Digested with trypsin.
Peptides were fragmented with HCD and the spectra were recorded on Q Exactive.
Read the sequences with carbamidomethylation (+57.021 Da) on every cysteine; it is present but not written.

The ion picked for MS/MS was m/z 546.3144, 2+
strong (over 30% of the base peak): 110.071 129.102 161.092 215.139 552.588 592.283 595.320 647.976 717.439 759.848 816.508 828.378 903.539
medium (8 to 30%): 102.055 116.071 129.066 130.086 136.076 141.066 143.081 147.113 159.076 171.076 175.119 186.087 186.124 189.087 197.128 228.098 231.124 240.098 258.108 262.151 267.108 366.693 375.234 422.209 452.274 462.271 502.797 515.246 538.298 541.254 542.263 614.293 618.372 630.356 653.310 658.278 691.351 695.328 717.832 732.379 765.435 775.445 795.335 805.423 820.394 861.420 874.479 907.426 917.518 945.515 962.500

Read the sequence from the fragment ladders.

The precursor, m/z 546.3144 with charge state 2+, has neutral mass 1090.614 Da.

y ions: C-terminus first, starting mass water plus a proton (19.018):
y1 147.113: +128.095 = K
y(n) 462.271: +315.158 = an unread stretch
y(n) 618.372: +156.101 = R
y(n) 717.439: +99.067 = V
y(n) 816.508: +99.069 = V
y(n) 903.539: +87.031 = S
Going from the last y ion to the whole peptide (MH+): 188.08 = a gap (could be S + T, in either order)

The b ladder begins at 1.007 (a proton) and is read from the N-terminus:
b2 189.087: +188.080 = a gap (could be G + M, or S + T, in either order)
b(n) 630.356: +441.269 = an unread stretch
b(n) 874.479: +244.123 = a gap (could be F + P, or L/I + M, in either order)
b(n) 945.515: +71.036 = A
Taking water and the last b ion from MH+ leaves 128.10 = K

That gives (188.080 Da)SVVR(244.123 Da)AK; these steps do not settle the rest.

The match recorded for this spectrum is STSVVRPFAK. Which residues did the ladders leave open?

ST accounts for the 188.080 gap (calc. 188.080).
PF accounts for the 244.123 gap (calc. 244.121).
Peptide mass: 1090.613 Da (calculated).

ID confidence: 99%
Peak annotations:
147.113: y1
462.271: y4
618.372: y5
717.439: y6
816.508: y7
903.539: y8
452.274: y8^2+
502.797: y9^2+
189.087: b2
630.356: b6
874.479: b8
945.515: b9
129.102: y1-H2O
130.086: y1-NH3
171.076: b2-H2O
258.108: b3-H2O
161.092: a2
917.518: a9